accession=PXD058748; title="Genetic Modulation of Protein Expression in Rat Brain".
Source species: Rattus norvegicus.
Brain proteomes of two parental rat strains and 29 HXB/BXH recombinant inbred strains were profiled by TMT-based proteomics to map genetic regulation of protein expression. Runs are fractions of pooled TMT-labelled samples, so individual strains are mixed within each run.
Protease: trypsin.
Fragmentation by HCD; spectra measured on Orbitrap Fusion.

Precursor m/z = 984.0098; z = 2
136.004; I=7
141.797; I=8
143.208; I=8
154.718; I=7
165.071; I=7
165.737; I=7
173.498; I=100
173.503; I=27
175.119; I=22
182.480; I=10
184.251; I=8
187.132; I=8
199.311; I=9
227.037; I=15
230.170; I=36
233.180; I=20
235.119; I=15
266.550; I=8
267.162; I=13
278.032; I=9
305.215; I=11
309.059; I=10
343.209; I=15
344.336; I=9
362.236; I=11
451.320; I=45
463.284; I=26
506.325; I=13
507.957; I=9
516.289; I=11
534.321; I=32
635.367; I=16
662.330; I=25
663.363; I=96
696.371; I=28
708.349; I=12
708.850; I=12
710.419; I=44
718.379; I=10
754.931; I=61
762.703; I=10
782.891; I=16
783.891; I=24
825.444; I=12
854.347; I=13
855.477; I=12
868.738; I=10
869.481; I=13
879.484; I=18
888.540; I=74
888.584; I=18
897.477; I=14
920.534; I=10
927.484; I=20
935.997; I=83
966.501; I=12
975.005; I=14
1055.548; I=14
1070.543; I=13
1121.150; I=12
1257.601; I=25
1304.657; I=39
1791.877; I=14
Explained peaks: y1 +K(+304.21) = 451.32, y4 +AGM = 710.42, y5 +D = 825.44, y8 +SAS = 1070.54, y10 +PH = 1304.66, b1 +(+304.21)-G = 362.24, b2 +T = 463.28, b3 +A = 534.32, b4 +E = 663.36, b6 +PH = 897.48, b8 +SA = 1055.55, b10 +SD = 1257.60, y11-H2O²⁺ = 708.35, b7-H2O = 966.50, a3 = 506.33, a4 = 635.37, a6 = 869.48, parent-H2O²⁺ = 975.01, cleaved tag = 305.22, y11-H2O²⁺ M+1 = 708.85
Possible identities:
1. (+304.21)-GTAEPHSASDAGMK(+304.21) - 0.99
Mods: a TMTpro tag on the N-terminus and a TMTpro tag on K14
Formula: C70[13C]14H137N19[15N]4O28S
Residues whose order the peaks leave open: P5-H6, S7-A8, A11-M13